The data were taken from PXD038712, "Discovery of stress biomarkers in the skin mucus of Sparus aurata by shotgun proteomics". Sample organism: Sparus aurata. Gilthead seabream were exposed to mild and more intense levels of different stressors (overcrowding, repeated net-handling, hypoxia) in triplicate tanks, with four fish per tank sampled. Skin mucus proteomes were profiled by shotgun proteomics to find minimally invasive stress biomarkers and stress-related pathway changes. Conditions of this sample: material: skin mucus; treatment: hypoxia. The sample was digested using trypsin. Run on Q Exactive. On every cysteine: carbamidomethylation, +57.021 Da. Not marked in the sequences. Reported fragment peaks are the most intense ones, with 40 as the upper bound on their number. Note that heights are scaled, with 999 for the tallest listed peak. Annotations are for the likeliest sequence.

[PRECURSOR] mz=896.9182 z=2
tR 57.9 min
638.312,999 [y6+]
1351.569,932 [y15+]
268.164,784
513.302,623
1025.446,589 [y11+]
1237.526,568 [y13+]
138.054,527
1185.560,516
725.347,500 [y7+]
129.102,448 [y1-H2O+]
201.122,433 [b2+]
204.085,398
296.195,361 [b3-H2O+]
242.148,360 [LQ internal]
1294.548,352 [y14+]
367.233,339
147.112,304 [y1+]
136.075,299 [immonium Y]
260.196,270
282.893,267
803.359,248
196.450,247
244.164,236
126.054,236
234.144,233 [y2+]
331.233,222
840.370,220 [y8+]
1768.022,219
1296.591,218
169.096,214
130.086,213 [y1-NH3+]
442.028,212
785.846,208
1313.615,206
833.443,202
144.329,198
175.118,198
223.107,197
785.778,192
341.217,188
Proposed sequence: LSLQGGPDGGADSPGSYSK [99%]
Modifications: none; Elemental formula: C75H117N21O30; Mass error: -3.2 ppm; Share of listed intensity explained: 48%; Bonds covered: 10 of 18; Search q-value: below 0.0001; Observed mass: 1791.822 Da